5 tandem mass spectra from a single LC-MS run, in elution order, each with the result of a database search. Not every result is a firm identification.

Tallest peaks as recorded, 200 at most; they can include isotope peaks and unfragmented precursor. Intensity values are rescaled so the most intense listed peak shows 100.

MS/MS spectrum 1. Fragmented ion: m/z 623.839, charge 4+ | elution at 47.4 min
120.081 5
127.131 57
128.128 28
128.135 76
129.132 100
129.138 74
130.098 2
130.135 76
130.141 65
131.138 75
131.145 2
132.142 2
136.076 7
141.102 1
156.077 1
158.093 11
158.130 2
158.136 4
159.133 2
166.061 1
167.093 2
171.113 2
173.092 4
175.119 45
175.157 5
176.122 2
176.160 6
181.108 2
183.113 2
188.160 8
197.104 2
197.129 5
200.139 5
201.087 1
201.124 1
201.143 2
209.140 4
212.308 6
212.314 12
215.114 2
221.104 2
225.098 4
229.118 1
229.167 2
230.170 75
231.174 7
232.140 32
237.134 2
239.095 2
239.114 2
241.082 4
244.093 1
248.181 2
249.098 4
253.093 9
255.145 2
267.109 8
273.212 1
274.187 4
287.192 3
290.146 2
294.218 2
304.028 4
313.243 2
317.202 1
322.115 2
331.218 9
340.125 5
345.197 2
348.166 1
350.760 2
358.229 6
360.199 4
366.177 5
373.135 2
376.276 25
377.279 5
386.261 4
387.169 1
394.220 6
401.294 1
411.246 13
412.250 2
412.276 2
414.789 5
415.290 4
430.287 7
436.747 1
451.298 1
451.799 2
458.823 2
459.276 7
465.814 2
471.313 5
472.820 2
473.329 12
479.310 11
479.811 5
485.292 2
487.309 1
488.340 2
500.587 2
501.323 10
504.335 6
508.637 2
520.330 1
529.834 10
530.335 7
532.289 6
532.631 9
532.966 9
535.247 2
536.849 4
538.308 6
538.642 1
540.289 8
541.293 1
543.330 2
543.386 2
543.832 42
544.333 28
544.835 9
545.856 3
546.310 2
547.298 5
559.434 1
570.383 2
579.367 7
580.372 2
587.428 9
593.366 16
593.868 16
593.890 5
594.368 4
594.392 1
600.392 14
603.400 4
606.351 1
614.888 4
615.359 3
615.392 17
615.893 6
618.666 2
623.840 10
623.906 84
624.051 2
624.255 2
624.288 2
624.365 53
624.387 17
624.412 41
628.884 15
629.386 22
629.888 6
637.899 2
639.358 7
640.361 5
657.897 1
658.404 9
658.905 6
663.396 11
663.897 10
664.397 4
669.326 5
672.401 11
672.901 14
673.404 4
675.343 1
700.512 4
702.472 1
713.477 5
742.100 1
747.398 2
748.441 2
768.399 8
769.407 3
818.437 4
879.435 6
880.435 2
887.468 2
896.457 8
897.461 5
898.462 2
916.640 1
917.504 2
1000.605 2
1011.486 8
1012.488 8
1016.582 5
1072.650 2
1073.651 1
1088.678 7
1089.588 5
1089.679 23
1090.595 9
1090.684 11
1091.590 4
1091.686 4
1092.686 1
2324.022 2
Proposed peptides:
1. (tmt)-GALK(tmt)EEVASHDQEVEHVR with an M+1 precursor, 99%
Peak annotations:
127.131	tag reporter
128.128	tag reporter
128.135	tag reporter
129.132	tag reporter
129.138	tag reporter
130.135	tag reporter
130.141	tag reporter
131.138	tag reporter
131.145	tag reporter
132.142	tag reporter isotope
158.093	y1-NH3
175.119	y1
176.122	y1 isotope
230.170	cleaved tag
231.174	cleaved tag isotope
274.187	y2
287.192	b1
322.115	int. SHD-H2O
340.125	int. SHD
348.166	int. VEH-H2O
358.229	b2
366.177	int. VEH
373.135	int. DQE
394.220	y3-NH3
411.246	y3
412.250	y3 isotope
414.789	b4++
415.290	b4++ isotope
471.313	b3
479.310	b5++
479.811	b5++ isotope
532.631	b11+++
532.966	b11+++ isotope
540.289	y4
541.293	y4 isotope
543.832	b6++
544.333	b6++ isotope
544.835	b6++ 2nd isotope
593.366	b7++
593.868	b7++ isotope
594.368	b7++ 2nd isotope
600.392	int. LK(tmt)E
628.884	b8++
629.386	b8++ isotope
629.888	b8++ 2nd isotope
639.358	y5
640.361	y5 isotope
663.396	b9-H2O++
663.897	b9-H2O++ isotope
664.397	b9-H2O++ 2nd isotope
672.401	b9++
672.901	b9++ isotope
673.404	b9++ 2nd isotope
768.399	y6
769.407	y6 isotope
879.435	y7-NH3
880.435	y7-NH3 isotope
896.457	y7
897.461	y7 isotope
898.462	y7 2nd isotope
1011.486	y8
1012.488	y8 isotope

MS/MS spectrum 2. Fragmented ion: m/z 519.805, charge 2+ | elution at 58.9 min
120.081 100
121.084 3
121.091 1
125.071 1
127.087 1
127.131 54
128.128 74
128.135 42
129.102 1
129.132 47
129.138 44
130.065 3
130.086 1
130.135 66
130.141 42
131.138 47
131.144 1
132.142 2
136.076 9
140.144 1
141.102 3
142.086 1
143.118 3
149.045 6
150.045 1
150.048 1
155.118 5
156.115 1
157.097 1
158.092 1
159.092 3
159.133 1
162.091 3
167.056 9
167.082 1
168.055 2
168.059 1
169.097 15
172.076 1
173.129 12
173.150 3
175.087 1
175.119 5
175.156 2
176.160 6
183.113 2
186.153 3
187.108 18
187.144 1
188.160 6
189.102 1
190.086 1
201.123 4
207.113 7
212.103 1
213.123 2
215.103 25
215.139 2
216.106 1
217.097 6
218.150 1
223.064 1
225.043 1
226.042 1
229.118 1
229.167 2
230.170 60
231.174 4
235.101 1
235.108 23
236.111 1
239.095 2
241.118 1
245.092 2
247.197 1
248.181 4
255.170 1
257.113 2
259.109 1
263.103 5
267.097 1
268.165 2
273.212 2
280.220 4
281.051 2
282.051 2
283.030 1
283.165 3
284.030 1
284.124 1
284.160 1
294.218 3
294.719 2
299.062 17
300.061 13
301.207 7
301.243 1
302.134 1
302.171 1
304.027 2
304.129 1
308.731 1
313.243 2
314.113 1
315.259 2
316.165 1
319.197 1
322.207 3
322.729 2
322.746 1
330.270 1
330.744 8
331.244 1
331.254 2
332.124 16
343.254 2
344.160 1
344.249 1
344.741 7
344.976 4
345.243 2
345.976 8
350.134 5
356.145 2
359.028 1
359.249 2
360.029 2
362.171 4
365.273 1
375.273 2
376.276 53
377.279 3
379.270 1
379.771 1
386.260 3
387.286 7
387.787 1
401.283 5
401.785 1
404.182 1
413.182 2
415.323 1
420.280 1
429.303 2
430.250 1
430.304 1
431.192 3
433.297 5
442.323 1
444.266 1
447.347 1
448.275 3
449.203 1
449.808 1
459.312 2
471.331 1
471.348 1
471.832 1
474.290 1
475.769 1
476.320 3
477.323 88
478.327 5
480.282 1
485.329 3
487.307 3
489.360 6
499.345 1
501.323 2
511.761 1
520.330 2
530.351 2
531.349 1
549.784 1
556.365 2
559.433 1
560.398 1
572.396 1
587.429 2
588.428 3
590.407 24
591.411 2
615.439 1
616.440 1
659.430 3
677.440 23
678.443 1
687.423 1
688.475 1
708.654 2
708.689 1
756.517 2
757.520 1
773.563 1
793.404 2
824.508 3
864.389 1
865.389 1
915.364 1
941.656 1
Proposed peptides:
1. VDFSITK(tmt), 95%
Peak annotations:
120.081	imm. F
121.084	imm. F isotope
127.131	tag reporter
128.128	tag reporter
128.135	tag reporter
129.132	tag reporter
129.138	tag reporter
130.135	tag reporter
130.141	tag reporter
131.138	tag reporter
131.144	tag reporter
132.142	tag reporter isotope
173.129	int. SI-CO
183.113	int. SI-H2O
187.108	a2
187.144	int. IT-CO
201.123	int. SI
207.113	int. FS-CO
215.103	b2
215.139	int. IT
216.106	b2 isotope
217.097	int. FS-H2O
230.170	cleaved tag
231.174	cleaved tag isotope
235.108	int. FS
236.111	int. FS isotope
263.103	int. DF
284.160	int. SIT-H2O
302.171	int. SIT
332.124	int. DFS-H2O
344.160	b3-H2O
350.134	int. DFS
359.249	y1-NH3
362.171	b3
376.276	y1
377.279	y1 isotope
431.192	b4-H2O
449.203	b4
459.312	y2-H2O
477.323	y2
478.327	y2 isotope
572.396	y3-H2O
590.407	y3
591.411	y3 isotope
659.430	y4-H2O
677.440	y4
678.443	y4 isotope
824.508	y5

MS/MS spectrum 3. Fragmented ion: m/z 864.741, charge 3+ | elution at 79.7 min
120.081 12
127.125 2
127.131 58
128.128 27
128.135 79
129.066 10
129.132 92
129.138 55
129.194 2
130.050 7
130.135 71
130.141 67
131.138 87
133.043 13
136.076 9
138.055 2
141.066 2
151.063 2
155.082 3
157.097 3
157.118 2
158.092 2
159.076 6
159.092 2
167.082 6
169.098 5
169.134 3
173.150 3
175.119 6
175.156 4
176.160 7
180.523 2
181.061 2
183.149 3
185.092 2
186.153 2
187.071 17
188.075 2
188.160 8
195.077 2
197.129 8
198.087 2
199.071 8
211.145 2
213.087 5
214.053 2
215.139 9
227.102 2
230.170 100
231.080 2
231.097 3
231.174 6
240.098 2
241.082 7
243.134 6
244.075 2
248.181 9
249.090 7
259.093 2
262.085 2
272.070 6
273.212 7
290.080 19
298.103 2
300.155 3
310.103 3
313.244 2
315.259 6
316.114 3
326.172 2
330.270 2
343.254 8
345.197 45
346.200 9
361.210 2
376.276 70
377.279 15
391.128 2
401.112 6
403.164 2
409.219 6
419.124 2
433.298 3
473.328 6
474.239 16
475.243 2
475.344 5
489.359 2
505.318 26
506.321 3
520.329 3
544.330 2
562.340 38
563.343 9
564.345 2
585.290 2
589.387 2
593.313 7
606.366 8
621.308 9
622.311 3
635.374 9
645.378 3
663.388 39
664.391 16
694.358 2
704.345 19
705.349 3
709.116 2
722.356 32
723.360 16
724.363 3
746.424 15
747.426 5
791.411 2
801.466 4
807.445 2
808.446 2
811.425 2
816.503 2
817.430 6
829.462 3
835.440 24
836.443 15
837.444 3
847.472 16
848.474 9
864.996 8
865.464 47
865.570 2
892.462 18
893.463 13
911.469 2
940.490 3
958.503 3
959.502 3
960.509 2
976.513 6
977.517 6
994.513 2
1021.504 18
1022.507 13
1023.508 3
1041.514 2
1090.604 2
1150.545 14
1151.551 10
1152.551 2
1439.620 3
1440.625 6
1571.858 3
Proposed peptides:
1. (tmt)-N(deam)EFTLGEEC(cam)ELETM(ox)TGEK(tmt), 99%
Peak annotations:
120.081	imm. F
127.125	tag reporter
127.131	tag reporter
128.128	tag reporter
128.135	tag reporter
129.132	tag reporter
129.138	tag reporter
130.135	tag reporter
130.141	tag reporter
131.138	tag reporter
133.043	imm. C(cam)
141.066	int. TG-H2O
159.076	int. TG
187.071	int. GE
188.075	int. GE isotope
197.129	int. TL-H2O
213.087	int. ET-H2O
215.139	int. TL
230.170	cleaved tag
231.080	int. TM(ox)-H2O
231.097	int. ET
231.174	cleaved tag isotope
241.082	int. EE-H2O
243.134	int. EL
249.090	int. TM(ox)
259.093	int. EE
262.085	int. EC(cam)-CO
272.070	int. EC(cam)-H2O
290.080	int. EC(cam)
298.103	int. GEE-H2O
300.155	int. LGE
316.114	int. GEE
345.197	b1
346.200	b1 isotope
376.276	y1
377.279	y1 isotope
401.112	int. EEC(cam)-H2O
403.164	int. C(cam)EL
419.124	int. EEC(cam)
474.239	b2
475.243	b2 isotope
505.318	y2
506.321	y2 isotope
544.330	y3-H2O
562.340	y3
563.343	y3 isotope
564.345	y3 2nd isotope
593.313	a3
621.308	b3
622.311	b3 isotope
645.378	y4-H2O
663.388	y4
664.391	y4 isotope
694.358	a4
704.345	b4-H2O
705.349	b4-H2O isotope
722.356	b4
723.360	b4 isotope
724.363	b4 2nd isotope
746.424	y5-CH4SO
747.426	y5-CH4SO isotope
807.445	a5
808.446	a5 isotope
817.430	b5-H2O
835.440	b5
836.443	b5 isotope
837.444	b5 2nd isotope
847.472	y6-CH4SO
848.474	y6-CH4SO isotope
892.462	b6
893.463	b6 isotope
911.469	y6
976.513	y7-CH4SO
977.517	y7-CH4SO isotope
1021.504	b7
1022.507	b7 isotope
1023.508	b7 2nd isotope
1150.545	b8
1151.551	b8 isotope
1152.551	b8 2nd isotope
1439.620	b10

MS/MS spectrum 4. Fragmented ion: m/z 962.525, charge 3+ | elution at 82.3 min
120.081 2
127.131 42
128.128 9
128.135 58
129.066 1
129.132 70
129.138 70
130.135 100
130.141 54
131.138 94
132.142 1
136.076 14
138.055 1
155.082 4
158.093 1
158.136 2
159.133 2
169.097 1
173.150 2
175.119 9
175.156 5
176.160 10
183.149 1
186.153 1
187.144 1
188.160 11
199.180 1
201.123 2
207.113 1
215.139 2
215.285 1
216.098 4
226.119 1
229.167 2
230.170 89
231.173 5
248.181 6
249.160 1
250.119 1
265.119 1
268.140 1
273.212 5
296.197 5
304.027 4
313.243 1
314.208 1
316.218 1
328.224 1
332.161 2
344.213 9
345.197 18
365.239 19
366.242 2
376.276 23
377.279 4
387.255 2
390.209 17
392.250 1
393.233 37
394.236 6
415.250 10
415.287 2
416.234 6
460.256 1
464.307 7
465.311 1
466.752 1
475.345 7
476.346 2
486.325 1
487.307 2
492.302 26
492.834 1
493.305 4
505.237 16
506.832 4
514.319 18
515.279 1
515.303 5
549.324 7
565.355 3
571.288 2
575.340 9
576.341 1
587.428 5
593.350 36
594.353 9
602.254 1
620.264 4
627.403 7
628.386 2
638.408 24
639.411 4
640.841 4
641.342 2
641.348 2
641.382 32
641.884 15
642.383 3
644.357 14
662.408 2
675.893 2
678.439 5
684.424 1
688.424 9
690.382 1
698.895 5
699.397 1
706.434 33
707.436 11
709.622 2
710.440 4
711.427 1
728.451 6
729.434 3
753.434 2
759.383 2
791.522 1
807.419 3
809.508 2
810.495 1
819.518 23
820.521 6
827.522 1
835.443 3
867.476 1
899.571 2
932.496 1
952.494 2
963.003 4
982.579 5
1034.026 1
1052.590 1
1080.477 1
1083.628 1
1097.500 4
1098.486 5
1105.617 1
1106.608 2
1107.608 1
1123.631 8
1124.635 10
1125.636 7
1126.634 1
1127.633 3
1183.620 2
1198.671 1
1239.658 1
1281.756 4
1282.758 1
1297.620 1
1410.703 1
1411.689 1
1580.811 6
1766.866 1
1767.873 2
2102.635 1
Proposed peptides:
1. (tmt)-YVTLIYTNYEN(deam)GK(tmt)NDYVK(tmt), 98%
Peak annotations:
127.131	tag reporter
128.128	tag reporter
128.135	tag reporter
129.132	tag reporter
129.138	tag reporter
130.135	tag reporter
130.141	tag reporter
131.138	tag reporter
132.142	tag reporter isotope
136.076	imm. Y
187.144	int. TL-CO
201.123	int. VT
215.139	int. TL
216.098	int. TN
230.170	cleaved tag
231.173	cleaved tag isotope
265.119	int. YT
296.197	int. VTL-H2O
314.208	int. VTL
328.224	int. TLI
365.239	a1
366.242	a1 isotope
376.276	y1
377.279	y1 isotope
393.233	b1
394.236	b1 isotope
415.287	int. GK(tmt)
464.307	a2
465.311	a2 isotope
475.345	y2
476.346	y2 isotope
492.302	b2
493.305	b2 isotope
565.355	a3
575.340	b3-H2O
576.341	b3-H2O isotope
593.350	b3
594.353	b3 isotope
638.408	y3
639.411	y3 isotope
641.382	y7++
641.884	y7++ isotope
642.383	y7++ 2nd isotope
644.357	int. N(deam)GK(tmt)N
678.439	a4
688.424	b4-H2O
690.382	y8-NH3++
698.895	y8++
699.397	y8++ isotope
706.434	b4
707.436	b4 isotope
753.434	y4
791.522	a5
819.518	b5
820.521	b5 isotope
867.476	y5
952.494	y12++
982.579	b6
1034.026	y13++
1083.628	b7
1281.756	y7
1282.758	y7 isotope

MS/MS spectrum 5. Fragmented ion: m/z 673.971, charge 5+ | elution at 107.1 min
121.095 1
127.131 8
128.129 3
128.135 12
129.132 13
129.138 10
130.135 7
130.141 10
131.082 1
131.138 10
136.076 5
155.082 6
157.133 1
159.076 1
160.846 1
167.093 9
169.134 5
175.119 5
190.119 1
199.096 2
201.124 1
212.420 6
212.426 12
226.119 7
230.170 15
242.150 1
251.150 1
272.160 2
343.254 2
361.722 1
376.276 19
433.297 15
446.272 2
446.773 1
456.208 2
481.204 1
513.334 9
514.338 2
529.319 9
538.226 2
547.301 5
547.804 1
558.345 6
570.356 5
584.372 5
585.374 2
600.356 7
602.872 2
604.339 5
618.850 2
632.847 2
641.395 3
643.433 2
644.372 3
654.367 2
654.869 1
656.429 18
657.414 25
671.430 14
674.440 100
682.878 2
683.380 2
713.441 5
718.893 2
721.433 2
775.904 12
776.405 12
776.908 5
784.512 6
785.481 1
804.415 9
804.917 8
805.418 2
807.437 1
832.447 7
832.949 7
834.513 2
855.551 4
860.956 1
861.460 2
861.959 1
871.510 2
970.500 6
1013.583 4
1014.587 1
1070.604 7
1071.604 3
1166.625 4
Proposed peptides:
1. (tmt)-IADALASAAGH(cam)LDDLPGALSALSDLHAHK(tmt), 30%
2. (tmt)-IADALASAAGHLDDLPGALSALSDLH(cam)AHK(tmt), 25%
3. (tmt)-IADALASAAGHLDDLPGALSALSD(cam)LHAHK(tmt), 15%
Peak annotations for the first candidate:
127.131	tag reporter
128.129	tag reporter
128.135	tag reporter
129.132	tag reporter
129.138	tag reporter
130.135	tag reporter
130.141	tag reporter
131.138	tag reporter
226.119	int. PGA
230.170	cleaved tag
242.150	int. GAL
272.160	int. LAS
343.254	b1
376.276	y1
513.334	y2
514.338	y2 isotope
529.319	b3
538.226	int. H(cam)LDD
584.372	y3
585.374	y3 isotope
600.356	b4
632.847	b11++
654.367	y10++
654.869	y10++ isotope
713.441	b5
721.433	y4
804.415	b14++
804.917	b14++ isotope
805.418	b14++ 2nd isotope
832.447	y22+++
834.513	y5
860.956	b15++
861.460	y23+++
871.510	b7
1013.583	b9
1014.587	b9 isotope
1070.604	b10
1071.604	b10 isotope

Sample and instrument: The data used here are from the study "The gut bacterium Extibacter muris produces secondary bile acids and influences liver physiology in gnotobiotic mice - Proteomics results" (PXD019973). In terms of species, the sample is from Mus musculus. The sample: material: liver. Digestion enzyme: trypsin. The instrument in this experiment was Q Exactive HF.